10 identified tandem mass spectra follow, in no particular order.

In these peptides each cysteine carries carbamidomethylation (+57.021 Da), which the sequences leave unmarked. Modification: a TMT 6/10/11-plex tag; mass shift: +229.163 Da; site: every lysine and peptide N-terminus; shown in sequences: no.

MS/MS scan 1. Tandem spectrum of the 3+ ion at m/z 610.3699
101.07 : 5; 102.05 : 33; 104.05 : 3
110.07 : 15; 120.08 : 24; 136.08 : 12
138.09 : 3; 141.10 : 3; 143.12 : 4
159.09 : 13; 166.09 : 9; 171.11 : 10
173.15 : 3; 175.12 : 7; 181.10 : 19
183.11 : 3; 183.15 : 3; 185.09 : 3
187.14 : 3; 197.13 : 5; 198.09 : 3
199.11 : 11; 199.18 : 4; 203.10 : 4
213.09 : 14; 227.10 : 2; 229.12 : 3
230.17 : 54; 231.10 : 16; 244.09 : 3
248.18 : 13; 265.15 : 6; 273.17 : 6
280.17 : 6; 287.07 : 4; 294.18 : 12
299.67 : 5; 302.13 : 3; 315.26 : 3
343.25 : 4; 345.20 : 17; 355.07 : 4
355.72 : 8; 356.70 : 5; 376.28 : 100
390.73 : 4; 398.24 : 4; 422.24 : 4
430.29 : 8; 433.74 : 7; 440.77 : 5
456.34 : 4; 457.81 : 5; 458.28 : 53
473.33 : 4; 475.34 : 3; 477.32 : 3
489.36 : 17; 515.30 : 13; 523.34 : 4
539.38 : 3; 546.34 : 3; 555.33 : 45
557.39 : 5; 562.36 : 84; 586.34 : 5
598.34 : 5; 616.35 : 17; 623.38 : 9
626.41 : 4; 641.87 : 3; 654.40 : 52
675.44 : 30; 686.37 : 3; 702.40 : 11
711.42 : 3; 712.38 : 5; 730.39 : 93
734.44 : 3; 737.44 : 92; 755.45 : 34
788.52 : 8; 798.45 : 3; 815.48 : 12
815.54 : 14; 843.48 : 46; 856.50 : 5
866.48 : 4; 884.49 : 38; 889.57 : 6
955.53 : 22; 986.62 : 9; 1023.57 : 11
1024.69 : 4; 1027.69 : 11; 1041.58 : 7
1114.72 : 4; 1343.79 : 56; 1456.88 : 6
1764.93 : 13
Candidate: DIGTNLPTLLWK
Certainty: firm
Calculated monoisotopic mass: 1828.0864 Da | Intensity explained: 43%
Assigned peaks:
m/z 159.09: imm W
m/z 230.17: cleaved tag
m/z 273.17: y2-NH3++
m/z 345.20: b1
m/z 376.28: y1
m/z 430.29: a2
m/z 458.28: b2
m/z 515.30: b3
m/z 562.36: y2
m/z 598.34: b4-H2O
m/z 616.35: b4
m/z 675.44: y3
m/z 702.40: a5
m/z 712.38: b5-H2O
m/z 730.39: b5
m/z 734.44: y11-NH3++
m/z 788.52: y4
m/z 815.48: a6
m/z 843.48: b6
m/z 889.57: y5
m/z 986.62: y6
m/z 1023.57: b8-H2O
m/z 1041.58: b8

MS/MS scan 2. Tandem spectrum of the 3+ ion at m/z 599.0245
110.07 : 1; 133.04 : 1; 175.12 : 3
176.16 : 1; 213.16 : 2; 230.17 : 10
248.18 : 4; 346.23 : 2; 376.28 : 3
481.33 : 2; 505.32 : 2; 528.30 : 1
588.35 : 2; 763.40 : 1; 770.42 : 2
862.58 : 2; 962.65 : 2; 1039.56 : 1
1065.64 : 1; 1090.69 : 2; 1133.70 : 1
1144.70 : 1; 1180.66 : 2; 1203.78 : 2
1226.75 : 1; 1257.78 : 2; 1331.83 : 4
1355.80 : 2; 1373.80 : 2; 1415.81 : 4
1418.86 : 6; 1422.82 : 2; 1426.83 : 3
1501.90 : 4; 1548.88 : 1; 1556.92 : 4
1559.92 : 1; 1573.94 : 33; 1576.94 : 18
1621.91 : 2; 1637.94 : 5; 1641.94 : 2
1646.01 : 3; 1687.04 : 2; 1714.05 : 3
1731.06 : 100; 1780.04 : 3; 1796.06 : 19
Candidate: M[Oxidation]SQLEVKEK
Certainty: good
Calculated monoisotopic mass: 1794.0530 Da | Intensity explained: 14%
Assigned peaks:
m/z 230.17: cleaved tag
m/z 376.28: y1
m/z 481.33: y4++
m/z 505.32: y2
m/z 528.30: b3-CH4SO
m/z 770.42: b5-CH4SO
m/z 862.58: y3
m/z 1090.69: y5
m/z 1203.78: y6
m/z 1226.75: b7-CH4SO
m/z 1331.83: y7
m/z 1355.80: b8-CH4SO
m/z 1418.86: y8

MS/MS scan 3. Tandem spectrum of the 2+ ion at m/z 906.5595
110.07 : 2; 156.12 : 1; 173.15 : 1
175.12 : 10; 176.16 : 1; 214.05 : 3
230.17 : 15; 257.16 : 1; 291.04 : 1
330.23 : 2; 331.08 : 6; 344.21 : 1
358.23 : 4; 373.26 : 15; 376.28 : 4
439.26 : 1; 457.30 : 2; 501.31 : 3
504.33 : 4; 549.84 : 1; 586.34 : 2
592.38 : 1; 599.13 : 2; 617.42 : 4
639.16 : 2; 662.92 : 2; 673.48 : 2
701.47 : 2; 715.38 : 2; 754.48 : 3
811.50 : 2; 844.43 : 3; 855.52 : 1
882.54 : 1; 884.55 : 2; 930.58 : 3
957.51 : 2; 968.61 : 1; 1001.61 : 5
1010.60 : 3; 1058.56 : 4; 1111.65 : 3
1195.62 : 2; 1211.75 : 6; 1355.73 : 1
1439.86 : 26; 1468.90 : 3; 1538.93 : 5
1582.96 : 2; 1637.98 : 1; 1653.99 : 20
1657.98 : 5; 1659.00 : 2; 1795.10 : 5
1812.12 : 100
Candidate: NKTGAAPIIDVVR
Certainty: firm
Calculated monoisotopic mass: 1811.1035 Da | Intensity explained: 36%
Assigned peaks:
m/z 175.12: y1
m/z 230.17: cleaved tag
m/z 257.16: y2-NH3
m/z 344.21: b1
m/z 373.26: y3
m/z 439.26: internal PIID
m/z 501.31: b6++
m/z 549.84: b7++
m/z 662.92: b9++
m/z 673.48: a2
m/z 701.47: b2
m/z 811.50: y7
m/z 882.54: y8
m/z 930.58: b5
m/z 1001.61: b6
m/z 1010.60: y10
m/z 1111.65: y11
m/z 1211.75: b8
m/z 1439.86: b10
m/z 1468.90: y12
m/z 1538.93: b11

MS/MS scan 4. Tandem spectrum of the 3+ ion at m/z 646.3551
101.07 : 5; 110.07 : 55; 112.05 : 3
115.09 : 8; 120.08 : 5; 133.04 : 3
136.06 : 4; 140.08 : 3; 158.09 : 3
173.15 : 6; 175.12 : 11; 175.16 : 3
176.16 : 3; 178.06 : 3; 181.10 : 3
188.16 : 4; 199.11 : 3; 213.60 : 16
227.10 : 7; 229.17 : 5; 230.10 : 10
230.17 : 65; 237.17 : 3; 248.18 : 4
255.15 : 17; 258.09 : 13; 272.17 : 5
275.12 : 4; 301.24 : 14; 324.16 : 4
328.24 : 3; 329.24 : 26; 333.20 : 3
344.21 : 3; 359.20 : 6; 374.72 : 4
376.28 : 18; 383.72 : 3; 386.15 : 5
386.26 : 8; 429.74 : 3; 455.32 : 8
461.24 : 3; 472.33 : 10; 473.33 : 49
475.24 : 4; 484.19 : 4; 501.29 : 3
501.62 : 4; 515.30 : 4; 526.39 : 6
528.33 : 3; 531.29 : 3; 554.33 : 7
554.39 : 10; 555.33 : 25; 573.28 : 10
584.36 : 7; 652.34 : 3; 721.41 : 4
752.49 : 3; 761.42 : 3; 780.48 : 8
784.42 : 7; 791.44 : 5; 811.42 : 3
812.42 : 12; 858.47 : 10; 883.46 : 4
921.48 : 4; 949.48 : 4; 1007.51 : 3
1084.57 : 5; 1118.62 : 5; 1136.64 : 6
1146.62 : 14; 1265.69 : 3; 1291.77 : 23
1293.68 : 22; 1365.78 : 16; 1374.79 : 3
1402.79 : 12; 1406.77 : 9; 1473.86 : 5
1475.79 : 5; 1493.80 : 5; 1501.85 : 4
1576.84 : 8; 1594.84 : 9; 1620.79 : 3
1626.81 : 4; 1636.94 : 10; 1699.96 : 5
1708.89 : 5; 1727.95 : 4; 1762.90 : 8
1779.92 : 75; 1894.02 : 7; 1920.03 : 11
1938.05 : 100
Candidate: NNDKSEFLSTAPR
Certainty: good
Calculated monoisotopic mass: 1936.0420 Da | Intensity explained: 21%
Assigned peaks:
m/z 120.08: imm F
m/z 158.09: y1-NH3
m/z 175.12: y1
m/z 230.17: cleaved tag
m/z 255.15: y2-NH3
m/z 272.17: y2
m/z 344.21: b1
m/z 531.29: y5
m/z 573.28: b3
m/z 791.44: y7
m/z 1007.51: y9
m/z 1118.62: a6
m/z 1146.62: b6
m/z 1265.69: a7
m/z 1293.68: b7
m/z 1406.77: b8
m/z 1475.79: b9-H2O
m/z 1493.80: b9
m/z 1576.84: b10-H2O
m/z 1594.84: b10

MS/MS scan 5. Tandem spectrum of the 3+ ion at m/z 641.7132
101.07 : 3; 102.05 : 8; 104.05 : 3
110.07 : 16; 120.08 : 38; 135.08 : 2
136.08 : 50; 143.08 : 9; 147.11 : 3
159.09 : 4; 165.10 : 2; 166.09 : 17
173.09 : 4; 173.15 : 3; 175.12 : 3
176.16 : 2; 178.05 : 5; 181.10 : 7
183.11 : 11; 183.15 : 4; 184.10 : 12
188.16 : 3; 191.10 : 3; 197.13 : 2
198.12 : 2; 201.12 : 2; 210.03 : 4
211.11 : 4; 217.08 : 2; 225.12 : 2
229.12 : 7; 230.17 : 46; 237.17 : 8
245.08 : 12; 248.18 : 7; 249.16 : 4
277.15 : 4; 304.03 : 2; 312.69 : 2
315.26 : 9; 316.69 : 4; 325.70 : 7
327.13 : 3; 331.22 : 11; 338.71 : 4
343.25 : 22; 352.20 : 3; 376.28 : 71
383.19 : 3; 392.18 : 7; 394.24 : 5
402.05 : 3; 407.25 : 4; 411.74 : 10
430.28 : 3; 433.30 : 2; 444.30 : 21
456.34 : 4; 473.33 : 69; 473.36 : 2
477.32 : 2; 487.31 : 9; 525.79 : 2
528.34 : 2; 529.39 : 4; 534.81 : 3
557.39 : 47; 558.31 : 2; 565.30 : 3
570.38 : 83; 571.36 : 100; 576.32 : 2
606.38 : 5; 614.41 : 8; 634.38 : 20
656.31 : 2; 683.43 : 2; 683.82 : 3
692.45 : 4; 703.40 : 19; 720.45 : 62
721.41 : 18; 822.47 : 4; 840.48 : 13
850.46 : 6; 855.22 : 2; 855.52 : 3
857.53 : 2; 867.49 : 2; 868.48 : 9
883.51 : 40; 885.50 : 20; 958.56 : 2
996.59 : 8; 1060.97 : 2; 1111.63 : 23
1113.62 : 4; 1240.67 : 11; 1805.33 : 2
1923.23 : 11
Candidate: TLIYYLDEIPPK
Certainty: firm
Calculated monoisotopic mass: 1922.1170 Da | Intensity explained: 53%
Assigned peaks:
m/z 102.05: imm E
m/z 136.08: imm Y
m/z 201.12: internal LD-CO
m/z 217.08: internal DE-CO
m/z 229.12: internal LD
m/z 230.17: cleaved tag
m/z 237.17: y2++
m/z 245.08: internal DE
m/z 249.16: internal IY-CO
m/z 277.15: internal IY
m/z 327.13: internal YY
m/z 331.22: b1
m/z 376.28: y1
m/z 392.18: internal YLD
m/z 444.30: b2
m/z 473.33: y2
m/z 529.39: a3
m/z 557.39: b3
m/z 570.38: y3
m/z 692.45: a4
m/z 720.45: b4
m/z 855.52: a5
m/z 883.51: b5
m/z 996.59: b6
m/z 1111.63: b7
m/z 1240.67: b8

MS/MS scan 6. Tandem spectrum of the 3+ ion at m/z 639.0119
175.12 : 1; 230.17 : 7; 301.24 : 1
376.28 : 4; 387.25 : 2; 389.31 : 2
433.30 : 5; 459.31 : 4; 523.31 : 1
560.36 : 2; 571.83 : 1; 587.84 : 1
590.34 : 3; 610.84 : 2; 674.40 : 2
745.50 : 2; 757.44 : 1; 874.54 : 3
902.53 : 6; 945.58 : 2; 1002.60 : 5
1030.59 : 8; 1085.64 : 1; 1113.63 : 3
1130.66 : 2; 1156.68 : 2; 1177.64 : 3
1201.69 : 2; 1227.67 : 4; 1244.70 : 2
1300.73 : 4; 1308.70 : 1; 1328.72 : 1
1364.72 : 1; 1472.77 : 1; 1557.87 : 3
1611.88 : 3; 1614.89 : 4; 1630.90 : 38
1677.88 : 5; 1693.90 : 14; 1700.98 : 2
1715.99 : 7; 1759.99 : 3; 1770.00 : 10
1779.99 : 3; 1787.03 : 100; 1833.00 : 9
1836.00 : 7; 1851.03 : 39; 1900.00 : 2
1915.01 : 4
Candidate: GKEEQM[Oxidation]NTM[Oxidation]K
Certainty: good
Calculated monoisotopic mass: 1914.0159 Da | Intensity explained: 17%
Assigned peaks:
m/z 230.17: cleaved tag
m/z 376.28: y1
m/z 387.25: b3++
m/z 459.31: y2-CH4SO
m/z 523.31: y2
m/z 560.36: y3-CH4SO
m/z 674.40: y4-CH4SO
m/z 745.50: a3
m/z 874.54: a4
m/z 902.53: b4
m/z 1002.60: a5
m/z 1030.59: b5
m/z 1113.63: b6-CH4SO
m/z 1177.64: b6
m/z 1227.67: b7-CH4SO
m/z 1328.72: b8-CH4SO

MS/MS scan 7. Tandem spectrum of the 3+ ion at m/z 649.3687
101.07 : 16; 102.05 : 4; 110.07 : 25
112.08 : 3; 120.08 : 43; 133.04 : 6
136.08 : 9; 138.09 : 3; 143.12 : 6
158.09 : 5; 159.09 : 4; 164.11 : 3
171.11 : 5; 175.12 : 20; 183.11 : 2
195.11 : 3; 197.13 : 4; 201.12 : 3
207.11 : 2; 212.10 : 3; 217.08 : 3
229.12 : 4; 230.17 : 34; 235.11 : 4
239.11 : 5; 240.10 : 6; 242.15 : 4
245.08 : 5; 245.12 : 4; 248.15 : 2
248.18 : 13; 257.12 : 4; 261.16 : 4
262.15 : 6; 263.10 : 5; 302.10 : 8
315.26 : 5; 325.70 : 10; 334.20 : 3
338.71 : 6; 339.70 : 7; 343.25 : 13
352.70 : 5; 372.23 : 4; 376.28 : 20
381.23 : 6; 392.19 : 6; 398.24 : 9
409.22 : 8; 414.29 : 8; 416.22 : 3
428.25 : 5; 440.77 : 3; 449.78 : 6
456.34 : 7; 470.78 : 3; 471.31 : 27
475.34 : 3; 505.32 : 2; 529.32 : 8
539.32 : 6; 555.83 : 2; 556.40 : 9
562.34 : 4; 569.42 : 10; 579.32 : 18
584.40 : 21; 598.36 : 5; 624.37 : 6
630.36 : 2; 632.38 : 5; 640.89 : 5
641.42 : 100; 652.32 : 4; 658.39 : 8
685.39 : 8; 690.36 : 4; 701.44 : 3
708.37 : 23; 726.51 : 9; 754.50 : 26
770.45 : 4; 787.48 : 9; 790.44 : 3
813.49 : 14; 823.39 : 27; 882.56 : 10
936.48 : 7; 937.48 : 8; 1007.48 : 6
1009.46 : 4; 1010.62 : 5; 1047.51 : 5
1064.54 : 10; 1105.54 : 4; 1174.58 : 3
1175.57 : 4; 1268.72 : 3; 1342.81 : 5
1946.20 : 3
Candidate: LAGLGLQQLDEGLFSR
Certainty: firm
Calculated monoisotopic mass: 1945.0836 Da | Intensity explained: 62%
Assigned peaks:
m/z 101.07: imm Q
m/z 102.05: imm E
m/z 120.08: imm F
m/z 143.12: internal GL-CO
m/z 158.09: y1-NH3
m/z 171.11: internal GL
m/z 175.12: y1
m/z 201.12: internal LD-CO
m/z 207.11: internal FS-CO
m/z 217.08: internal DE-CO
m/z 229.12: internal LD
m/z 230.17: cleaved tag
m/z 235.11: internal FS
m/z 242.15: internal LQ
m/z 245.08: internal DE
m/z 245.12: y2-NH3
m/z 257.12: internal QQ
m/z 261.16: internal LF
m/z 262.15: y2
m/z 302.10: internal DEG
m/z 315.26: a1
m/z 343.25: b1
m/z 392.19: y3-NH3
m/z 409.22: y3
m/z 414.29: b2
m/z 471.31: b3
m/z 556.40: a4
m/z 579.32: y5
m/z 584.40: b4
m/z 641.42: b5
m/z 690.36: y6-H2O
m/z 708.37: y6
m/z 726.51: a6
m/z 754.50: b6
m/z 823.39: y7
m/z 882.56: b7
m/z 936.48: y8
m/z 937.48: y8 13C
m/z 1010.62: b8
m/z 1047.51: y9-NH3
m/z 1064.54: y9
m/z 1174.58: y10-H2O
m/z 1175.57: y10-NH3

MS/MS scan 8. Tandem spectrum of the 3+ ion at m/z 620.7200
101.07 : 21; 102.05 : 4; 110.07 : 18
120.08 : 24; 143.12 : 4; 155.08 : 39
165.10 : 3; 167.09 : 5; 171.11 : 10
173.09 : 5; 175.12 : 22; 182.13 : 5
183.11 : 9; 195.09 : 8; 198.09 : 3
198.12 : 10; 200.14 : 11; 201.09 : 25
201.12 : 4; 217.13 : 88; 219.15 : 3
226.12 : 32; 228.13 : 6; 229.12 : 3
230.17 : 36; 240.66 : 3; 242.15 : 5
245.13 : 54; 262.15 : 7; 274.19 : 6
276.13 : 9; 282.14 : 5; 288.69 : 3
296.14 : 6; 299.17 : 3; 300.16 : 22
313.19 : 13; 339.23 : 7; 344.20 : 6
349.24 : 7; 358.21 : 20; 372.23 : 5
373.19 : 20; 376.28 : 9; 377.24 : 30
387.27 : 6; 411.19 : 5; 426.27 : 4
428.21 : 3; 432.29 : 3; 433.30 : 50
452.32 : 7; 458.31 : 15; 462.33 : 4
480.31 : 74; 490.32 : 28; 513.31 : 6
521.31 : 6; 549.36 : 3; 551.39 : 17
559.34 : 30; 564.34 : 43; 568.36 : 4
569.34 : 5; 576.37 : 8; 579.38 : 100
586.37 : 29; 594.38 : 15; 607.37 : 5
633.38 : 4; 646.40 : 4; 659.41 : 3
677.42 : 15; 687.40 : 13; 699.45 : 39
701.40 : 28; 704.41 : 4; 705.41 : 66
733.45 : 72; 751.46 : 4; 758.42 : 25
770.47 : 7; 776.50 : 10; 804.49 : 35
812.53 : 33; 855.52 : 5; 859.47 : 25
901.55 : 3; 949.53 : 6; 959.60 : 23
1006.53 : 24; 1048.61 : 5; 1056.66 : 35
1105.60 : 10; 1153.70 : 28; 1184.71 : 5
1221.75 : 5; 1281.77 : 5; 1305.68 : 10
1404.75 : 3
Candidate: HLVPGAPFLLQALVR
Certainty: firm
Calculated monoisotopic mass: 1859.1348 Da | Intensity explained: 45%
Assigned peaks:
m/z 101.07: imm Q
m/z 110.07: imm H
m/z 120.08: imm F
m/z 175.12: y1
m/z 226.12: internal PGA
m/z 230.17: cleaved tag
m/z 240.66: b2++
m/z 274.19: y2
m/z 313.19: internal LQA
m/z 339.23: a1
m/z 358.21: internal PFL
m/z 373.19: internal GAPF
m/z 387.27: y3
m/z 426.27: internal LLQA
m/z 452.32: a2
m/z 458.31: y4
m/z 480.31: b2
m/z 551.39: a3
m/z 569.34: y5-NH3
m/z 579.38: b3
m/z 586.37: y5
m/z 699.45: y6
m/z 733.45: b5
m/z 776.50: a6
m/z 804.49: b6
m/z 812.53: y7
m/z 901.55: b7
m/z 959.60: y8
m/z 1048.61: b8
m/z 1056.66: y9
m/z 1184.71: y11
m/z 1281.77: y12

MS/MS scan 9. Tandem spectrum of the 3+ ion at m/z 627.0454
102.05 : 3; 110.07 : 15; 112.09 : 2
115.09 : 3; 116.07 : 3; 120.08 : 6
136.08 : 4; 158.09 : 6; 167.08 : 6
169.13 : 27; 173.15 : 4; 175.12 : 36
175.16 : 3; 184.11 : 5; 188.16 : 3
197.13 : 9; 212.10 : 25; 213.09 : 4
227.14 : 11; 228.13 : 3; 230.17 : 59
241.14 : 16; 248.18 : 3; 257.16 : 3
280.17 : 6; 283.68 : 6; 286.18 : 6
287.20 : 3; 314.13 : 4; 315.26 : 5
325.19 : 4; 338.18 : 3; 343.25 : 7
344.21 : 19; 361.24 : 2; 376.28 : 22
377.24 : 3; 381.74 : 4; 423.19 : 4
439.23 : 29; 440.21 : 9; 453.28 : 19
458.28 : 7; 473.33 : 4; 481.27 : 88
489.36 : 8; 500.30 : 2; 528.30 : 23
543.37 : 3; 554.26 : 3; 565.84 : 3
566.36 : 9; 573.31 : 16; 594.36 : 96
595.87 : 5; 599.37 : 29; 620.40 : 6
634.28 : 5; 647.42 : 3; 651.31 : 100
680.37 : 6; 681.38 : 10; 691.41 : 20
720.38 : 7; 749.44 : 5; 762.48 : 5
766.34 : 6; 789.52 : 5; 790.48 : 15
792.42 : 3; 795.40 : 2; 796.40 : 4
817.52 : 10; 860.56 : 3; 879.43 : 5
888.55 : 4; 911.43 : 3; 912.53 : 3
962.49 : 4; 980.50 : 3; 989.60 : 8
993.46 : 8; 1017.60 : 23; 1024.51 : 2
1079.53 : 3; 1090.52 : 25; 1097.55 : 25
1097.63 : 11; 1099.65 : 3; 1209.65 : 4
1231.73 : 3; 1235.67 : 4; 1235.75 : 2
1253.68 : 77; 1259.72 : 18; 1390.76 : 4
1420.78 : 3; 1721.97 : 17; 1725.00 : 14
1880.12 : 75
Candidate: KTEAELEMLK
Certainty: good
Calculated monoisotopic mass: 1878.1105 Da | Intensity explained: 15%
Assigned peaks:
m/z 102.05: imm E
m/z 230.17: cleaved tag
m/z 376.28: y1
m/z 489.36: y2
m/z 500.30: b5-H2O++
m/z 565.84: b6++
m/z 620.40: y3
m/z 749.44: y4
m/z 789.52: a3
m/z 817.52: b3
m/z 860.56: a4
m/z 888.55: b4
m/z 989.60: a5
m/z 1017.60: b5
m/z 1231.73: a7
m/z 1259.72: b7
m/z 1390.76: b8

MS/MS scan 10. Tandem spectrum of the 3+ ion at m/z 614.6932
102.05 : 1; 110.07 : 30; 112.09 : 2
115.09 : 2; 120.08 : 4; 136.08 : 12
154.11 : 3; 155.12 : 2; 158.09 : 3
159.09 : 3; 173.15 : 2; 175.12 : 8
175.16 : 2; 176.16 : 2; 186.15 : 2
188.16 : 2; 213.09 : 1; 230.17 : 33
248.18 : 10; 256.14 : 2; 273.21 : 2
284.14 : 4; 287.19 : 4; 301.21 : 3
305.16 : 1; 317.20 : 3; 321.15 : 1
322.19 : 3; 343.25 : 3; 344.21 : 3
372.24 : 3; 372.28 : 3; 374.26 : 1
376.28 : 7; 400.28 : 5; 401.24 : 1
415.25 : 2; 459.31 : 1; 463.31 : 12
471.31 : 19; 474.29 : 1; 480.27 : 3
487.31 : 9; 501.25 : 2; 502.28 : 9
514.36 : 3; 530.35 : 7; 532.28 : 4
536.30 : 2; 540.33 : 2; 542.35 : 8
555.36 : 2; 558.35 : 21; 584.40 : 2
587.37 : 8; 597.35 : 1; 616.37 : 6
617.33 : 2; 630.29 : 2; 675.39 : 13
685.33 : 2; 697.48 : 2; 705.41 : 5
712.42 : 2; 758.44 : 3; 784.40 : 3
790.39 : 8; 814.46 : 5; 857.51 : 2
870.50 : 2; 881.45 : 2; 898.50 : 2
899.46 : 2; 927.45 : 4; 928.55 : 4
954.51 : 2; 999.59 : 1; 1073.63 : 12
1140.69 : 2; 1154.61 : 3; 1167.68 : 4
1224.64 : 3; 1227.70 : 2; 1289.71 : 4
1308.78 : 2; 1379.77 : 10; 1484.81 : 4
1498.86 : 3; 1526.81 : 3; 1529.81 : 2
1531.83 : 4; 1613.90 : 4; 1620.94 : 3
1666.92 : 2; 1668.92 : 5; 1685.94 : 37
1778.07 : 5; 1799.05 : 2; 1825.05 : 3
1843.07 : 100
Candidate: NGTLPWLRPDSK
Certainty: good
Calculated monoisotopic mass: 1841.0565 Da | Intensity explained: 20%
Assigned peaks:
m/z 112.09: imm R-NH3
m/z 159.09: imm W
m/z 230.17: cleaved tag
m/z 344.21: b1
m/z 376.28: y1
m/z 401.24: b2
m/z 463.31: y2
m/z 474.29: a3
m/z 502.28: b3
m/z 597.35: b4-H2O
m/z 675.39: y4
m/z 712.42: b5
m/z 814.46: y5-NH3
m/z 870.50: a6
m/z 898.50: b6
m/z 1167.68: b8
m/z 1227.70: y8
m/z 1379.77: b10
m/z 1498.86: y11

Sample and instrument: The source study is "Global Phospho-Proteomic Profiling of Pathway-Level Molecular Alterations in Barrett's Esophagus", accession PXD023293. Derived from Homo sapiens. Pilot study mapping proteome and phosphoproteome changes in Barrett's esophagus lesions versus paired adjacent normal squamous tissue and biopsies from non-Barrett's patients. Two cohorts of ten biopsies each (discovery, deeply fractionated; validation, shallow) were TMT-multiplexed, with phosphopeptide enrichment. Protein digestion was performed with trypsin. The experiment used Q Exactive HF-X as its mass spectrometer. Fragment peaks have been charge-reduced to 1+ wherever their charge could be determined.